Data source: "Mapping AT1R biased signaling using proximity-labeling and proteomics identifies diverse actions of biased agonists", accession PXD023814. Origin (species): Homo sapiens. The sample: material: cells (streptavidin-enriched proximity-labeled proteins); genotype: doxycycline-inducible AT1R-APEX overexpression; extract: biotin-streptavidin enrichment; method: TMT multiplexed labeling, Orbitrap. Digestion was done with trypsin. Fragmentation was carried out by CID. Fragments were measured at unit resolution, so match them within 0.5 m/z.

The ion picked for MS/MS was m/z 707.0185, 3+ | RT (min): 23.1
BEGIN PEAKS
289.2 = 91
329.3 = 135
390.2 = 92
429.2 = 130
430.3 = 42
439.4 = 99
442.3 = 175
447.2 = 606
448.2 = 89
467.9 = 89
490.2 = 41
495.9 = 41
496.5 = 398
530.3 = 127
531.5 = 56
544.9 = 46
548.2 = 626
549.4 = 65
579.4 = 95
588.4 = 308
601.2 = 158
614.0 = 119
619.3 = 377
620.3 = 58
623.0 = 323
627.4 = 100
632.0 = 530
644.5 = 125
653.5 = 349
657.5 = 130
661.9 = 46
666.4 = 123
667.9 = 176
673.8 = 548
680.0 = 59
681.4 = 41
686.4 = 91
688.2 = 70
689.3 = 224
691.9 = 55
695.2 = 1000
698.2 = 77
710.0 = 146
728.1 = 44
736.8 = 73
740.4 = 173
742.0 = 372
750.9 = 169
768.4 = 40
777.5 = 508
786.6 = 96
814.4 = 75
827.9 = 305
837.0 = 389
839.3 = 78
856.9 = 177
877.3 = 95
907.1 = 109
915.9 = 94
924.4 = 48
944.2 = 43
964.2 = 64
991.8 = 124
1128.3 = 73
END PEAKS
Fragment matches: y_2 at 289.2, y_3 at 390.2, y_4 at 447.2, y_5 at 548.2, y_6 at 619.3, y_11 at 1128.3, b_1 at 329.3, b_2 at 442.3, b_4 at 627.4, b_5 at 740.4, b_6(2+) at 439.4, b_7(2+) at 467.9, b_8(2+) at 496.5, b_9(2+) at 544.9, b_10(2+) at 588.4, b_11(2+) at 632.0, b_13(2+) at 750.9, b_14(2+) at 786.6, b_15(2+) at 837.0, b_17(2+) at 915.9, y_5-18 at 530.3, y_6-18 at 601.2, y_7-17 at 689.3, y_14-18(2+) at 681.4, b_10-18(2+) at 579.4, b_11-18(2+) at 623.0, b_13-18(2+) at 742.0, b_14-18(2+) at 777.5, b_15-18(2+) at 827.9, b_17-18(2+) at 907.1, y_4-18 or y_8(2+) at 429.2, b_16-17(2+) or b_16-18(2+) at 856.9, y_4+i at 448.2, y_5-18+i at 531.5, y_5+i at 549.4, y_6+i at 620.3
Top hit: [+229.1629]-VLGQLHGGPSSC[+47.9847]SATGTNR
P(correct): 90%
Monoisotopic mass: 2118.0327 Da; Bonds covered: 15 of 18; Protein match: Protease 1 (P15636); Residues: 410-428; Species: Achromobacter lyticus; Measured neutral mass: 2118.034 Da; Residues whose order the peaks leave open: G3-Q4, C12-S13, N18-R19